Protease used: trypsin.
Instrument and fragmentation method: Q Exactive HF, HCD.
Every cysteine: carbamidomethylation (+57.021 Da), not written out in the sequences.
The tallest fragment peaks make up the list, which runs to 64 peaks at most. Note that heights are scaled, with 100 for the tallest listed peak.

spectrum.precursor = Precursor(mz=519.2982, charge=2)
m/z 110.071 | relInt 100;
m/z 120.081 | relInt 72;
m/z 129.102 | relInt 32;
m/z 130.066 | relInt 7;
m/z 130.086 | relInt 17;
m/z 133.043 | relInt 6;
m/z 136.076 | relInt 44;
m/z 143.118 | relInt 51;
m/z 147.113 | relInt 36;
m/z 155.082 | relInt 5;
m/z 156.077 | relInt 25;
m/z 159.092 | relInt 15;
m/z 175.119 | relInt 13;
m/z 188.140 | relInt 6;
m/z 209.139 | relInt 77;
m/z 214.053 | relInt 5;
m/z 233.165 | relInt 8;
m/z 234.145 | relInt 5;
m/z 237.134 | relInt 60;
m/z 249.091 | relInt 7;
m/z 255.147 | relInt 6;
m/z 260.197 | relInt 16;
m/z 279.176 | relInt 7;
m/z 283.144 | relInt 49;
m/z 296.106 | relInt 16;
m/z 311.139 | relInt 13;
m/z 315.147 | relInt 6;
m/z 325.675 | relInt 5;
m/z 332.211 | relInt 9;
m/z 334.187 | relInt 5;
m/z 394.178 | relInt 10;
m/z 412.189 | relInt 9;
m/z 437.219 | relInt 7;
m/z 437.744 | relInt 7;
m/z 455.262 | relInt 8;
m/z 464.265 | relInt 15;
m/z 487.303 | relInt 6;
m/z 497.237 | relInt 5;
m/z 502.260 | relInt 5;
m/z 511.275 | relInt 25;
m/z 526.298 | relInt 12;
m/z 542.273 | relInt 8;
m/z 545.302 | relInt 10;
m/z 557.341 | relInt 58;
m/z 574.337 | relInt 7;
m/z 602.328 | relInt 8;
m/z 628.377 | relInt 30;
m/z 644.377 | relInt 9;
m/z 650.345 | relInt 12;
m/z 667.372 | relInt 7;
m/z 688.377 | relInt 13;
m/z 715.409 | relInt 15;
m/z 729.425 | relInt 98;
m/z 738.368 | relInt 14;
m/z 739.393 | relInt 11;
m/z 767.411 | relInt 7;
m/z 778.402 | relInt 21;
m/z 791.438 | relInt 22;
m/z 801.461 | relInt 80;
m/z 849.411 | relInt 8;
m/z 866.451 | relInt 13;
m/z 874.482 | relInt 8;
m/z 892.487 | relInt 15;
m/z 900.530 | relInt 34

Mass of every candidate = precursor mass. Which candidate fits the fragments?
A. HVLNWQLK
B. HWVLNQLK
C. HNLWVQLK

A

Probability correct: 99%
Ion assignments: 147.113 is y1, 260.197 is y2, 574.337 is y4, 688.377 is y5, 801.461 is y6, 900.530 is y7, 237.134 is b2, 464.265 is b4, 650.345 is b5, 325.675 is b5++, 778.402 is b6, 129.102 is y1-H2O, 130.086 is y1-NH3, 332.211 is b3-H2O, 209.139 is a2, 542.273 is internal-LNWQ, 110.071 is imm H, 159.092 is imm W
Probably mixed in: FYTAPTAIR, charge 2, m/z 520.28; its peaks: 175.119 is y1, 311.139 is b2, 412.189 is b3, 557.341 is y5, 628.377 is y6, 729.425 is y7, 892.487 is y8